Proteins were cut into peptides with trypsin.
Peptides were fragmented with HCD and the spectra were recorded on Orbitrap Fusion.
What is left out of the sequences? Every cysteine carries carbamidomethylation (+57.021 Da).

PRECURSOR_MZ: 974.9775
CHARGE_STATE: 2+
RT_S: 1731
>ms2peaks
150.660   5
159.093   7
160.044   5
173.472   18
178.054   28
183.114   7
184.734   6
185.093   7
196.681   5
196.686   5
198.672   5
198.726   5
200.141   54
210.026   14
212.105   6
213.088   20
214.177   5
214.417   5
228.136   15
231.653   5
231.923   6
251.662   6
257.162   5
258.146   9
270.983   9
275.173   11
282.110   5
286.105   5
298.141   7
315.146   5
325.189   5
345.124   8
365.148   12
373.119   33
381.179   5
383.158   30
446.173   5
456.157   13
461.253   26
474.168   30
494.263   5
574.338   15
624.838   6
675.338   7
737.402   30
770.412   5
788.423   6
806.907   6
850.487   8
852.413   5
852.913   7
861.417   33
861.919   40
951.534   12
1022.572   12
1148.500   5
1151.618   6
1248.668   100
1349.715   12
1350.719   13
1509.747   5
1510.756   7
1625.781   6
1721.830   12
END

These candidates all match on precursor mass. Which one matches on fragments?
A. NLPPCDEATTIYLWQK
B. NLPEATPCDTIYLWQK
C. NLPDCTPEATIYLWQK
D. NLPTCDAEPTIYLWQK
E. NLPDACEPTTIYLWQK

Answer C: NLPDCTPEATIYLWQK. Totals of matched b and y ions: 10 for A, 10 for B, 16 for C, 12 for D and 11 for E.

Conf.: confident, 99%
Identified fragments: {"immonium W": 159.093, "internal-PD-CO": 185.093, "a2": 200.141, "internal-PD": 213.088, "b2": 228.136, "y2-H2O": 257.162, "y2-NH3": 258.146, "y2": 275.173, "internal-PEA": 298.141, "internal-WQ": 315.146, "b3": 325.189, "internal-PDC": 373.119, "y3": 461.253, "internal-PDCT": 474.168, "y4": 574.338, "y10++": 624.838, "internal-PEATIY": 675.338, "y5": 737.402, "y6": 850.487, "y14-H2O++": 852.413, "y14-NH3++": 852.913, "y14++": 861.417, "y14++ 13C": 861.919, "y7": 951.534, "y8": 1022.572, "y9": 1151.618, "y10": 1248.668, "y11": 1349.715, "y11 13C": 1350.719, "y12": 1509.747, "y12 13C": 1510.756, "y14": 1721.830}